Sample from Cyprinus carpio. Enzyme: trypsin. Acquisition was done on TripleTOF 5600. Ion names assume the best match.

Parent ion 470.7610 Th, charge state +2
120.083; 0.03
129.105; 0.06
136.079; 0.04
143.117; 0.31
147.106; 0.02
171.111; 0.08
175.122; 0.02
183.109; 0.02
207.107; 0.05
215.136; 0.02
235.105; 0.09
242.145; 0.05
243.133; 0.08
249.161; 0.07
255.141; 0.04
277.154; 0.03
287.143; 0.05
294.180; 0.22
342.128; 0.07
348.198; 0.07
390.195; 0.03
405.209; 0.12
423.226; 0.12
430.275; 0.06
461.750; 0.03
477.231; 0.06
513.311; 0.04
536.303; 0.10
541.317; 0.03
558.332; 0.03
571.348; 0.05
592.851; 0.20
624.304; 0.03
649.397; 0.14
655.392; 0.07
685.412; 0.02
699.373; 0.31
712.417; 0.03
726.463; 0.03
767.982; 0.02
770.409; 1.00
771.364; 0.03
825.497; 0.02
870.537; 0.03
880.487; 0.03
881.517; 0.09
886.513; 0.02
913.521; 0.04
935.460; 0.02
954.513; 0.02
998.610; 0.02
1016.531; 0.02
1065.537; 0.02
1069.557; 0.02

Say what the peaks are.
{"y2": 294.180, "y3": 423.226, "y4": 536.303, "y5": 699.373, "y6": 770.409, "b2": 171.111, "b3": 242.145, "b4": 405.209, "y2-NH3": 277.154, "a2": 143.117, "p-H2O²⁺": 461.750, "internal-LE-CO": 215.136, "internal-AY": 235.105, "internal-LE": 243.133, "internal-AYLE": 477.231, "imm F": 120.083}

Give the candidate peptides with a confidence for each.
GIAYLEFK (99%)

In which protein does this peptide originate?
Nucleolin (LOC109057757, A0A9Q9ZNU2), residues 395 to 402; it is shared, with other genes numbering 18.